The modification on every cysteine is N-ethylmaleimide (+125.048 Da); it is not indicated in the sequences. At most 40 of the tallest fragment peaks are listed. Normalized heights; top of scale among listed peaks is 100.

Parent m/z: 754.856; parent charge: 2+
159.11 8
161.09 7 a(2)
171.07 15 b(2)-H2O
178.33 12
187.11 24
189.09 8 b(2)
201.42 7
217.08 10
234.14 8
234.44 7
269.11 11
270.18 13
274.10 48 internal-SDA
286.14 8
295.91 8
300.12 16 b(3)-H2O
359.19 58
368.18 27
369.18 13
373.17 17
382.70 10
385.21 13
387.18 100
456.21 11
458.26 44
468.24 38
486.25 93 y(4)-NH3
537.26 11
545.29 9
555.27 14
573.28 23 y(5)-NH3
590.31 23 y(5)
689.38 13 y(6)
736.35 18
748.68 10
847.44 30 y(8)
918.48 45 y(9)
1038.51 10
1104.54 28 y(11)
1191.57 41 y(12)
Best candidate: TSESDAASAVSQLDK
Certainty: 0.99
Competing matches: n/a
Molecular formula: C60H101N17O28 | Monoisotopic mass: 1507.7002 Da | Cleavages seen: 7 of 14 | Neutral mass: 1507.697 Da | Order not shown by the fragments: T1-S2, D5-A6, S8-A9, S11-K15

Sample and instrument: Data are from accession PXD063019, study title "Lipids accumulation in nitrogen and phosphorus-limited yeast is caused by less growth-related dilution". Species listed for the study: Yarrowia lipolytica and Rhodotorula toruloides. Conditions of this sample: strain: IFO0880; material: cells; method: label-free data-dependent acquisition, Orbitrap Fusion Lumos. Proteins were digested with trypsin. Fragmentation | HCD.